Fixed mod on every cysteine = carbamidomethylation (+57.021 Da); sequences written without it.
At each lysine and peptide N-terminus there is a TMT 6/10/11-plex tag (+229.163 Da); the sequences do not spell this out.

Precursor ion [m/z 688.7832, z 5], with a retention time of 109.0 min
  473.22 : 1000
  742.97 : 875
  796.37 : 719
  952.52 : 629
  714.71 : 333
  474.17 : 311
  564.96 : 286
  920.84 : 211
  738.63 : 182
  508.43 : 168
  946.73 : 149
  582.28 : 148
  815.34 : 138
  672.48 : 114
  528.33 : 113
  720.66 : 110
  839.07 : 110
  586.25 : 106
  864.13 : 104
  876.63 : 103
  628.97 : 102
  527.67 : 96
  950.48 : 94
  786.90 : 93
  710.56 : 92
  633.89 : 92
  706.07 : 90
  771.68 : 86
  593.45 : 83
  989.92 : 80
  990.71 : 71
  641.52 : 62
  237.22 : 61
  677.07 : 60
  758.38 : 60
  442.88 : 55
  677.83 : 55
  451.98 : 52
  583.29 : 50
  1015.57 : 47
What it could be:
#1 NEGVSSVLLGASNAEQLMENIGAIQVLPK (probable, 90%)
PTMs: only the fixed ones
Chemical formula: C144[13C]8H257N37[15N]2O48S
Monoisotopic mass: 3438.8798 Da
Matched intensity: 29%
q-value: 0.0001
Order not shown by the fragments: N1-L9, A11-S12, N13-L17, N20-I21, G22-V26, L27-K29
Explained peaks: y3 586.25, y8 2+ 527.67, y10 2+ 641.52, y11 2+ 706.07, y12 2+ 771.68, b9 2+ 564.96, b10 2+ 593.45, b12 2+ 672.48, b17 2+ 950.48, y2 or b2 473.22, b11 2+ or b4 628.97

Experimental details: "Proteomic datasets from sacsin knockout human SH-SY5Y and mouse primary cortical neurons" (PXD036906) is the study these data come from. This sample is of Mus musculus origin. Proteins were digested with trypsin. The spectra were recorded with CID fragmentation. Fragment tolerance: 0.5 m/z.